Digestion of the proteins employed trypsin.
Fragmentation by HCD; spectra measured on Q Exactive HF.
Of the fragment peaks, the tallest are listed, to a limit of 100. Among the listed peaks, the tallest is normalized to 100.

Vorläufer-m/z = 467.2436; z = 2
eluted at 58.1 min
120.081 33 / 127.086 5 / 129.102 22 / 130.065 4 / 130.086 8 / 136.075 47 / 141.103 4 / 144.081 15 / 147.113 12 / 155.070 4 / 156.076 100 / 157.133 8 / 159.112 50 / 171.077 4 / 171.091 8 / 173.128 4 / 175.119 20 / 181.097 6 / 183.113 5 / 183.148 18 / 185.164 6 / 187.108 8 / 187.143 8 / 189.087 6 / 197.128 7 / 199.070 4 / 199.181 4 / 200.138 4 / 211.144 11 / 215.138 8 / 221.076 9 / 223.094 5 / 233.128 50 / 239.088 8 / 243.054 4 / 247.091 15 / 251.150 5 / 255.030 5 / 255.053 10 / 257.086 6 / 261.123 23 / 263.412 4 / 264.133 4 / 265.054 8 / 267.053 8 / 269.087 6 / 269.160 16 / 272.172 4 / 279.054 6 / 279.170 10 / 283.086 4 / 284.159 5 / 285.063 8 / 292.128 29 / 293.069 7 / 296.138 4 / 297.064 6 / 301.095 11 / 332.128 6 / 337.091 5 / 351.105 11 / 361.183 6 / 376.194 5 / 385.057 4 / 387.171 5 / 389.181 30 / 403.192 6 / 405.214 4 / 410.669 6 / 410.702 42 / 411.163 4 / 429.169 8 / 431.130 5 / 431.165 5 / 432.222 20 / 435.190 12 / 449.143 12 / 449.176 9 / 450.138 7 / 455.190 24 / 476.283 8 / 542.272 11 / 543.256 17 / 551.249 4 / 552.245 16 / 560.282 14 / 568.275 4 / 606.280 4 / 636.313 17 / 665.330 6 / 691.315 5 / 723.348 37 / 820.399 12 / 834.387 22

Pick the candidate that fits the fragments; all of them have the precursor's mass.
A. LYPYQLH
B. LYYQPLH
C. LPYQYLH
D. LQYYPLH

C
Count the b and y ions that match: 6 for A, 6 for B, 9 for C and 7 for D.

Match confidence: 0.99
Annotated peaks: 156.08 y1 | 136.08 Imm-Y | 410.70 y6^2 | 723.35 y5 | 389.18 PYQ internal | 455.19 YQY internal | 432.22 y3 | 183.15 a2 | 543.26 y4-17 | 269.16 y2 | 552.25 PYQY internal | 560.28 y4 | 820.40 y6 | 542.27 y4-18 | 211.14 b2 | 665.33 b5 | 251.15 y2-18 | 405.21 QYL internal | 568.28 YQYL internal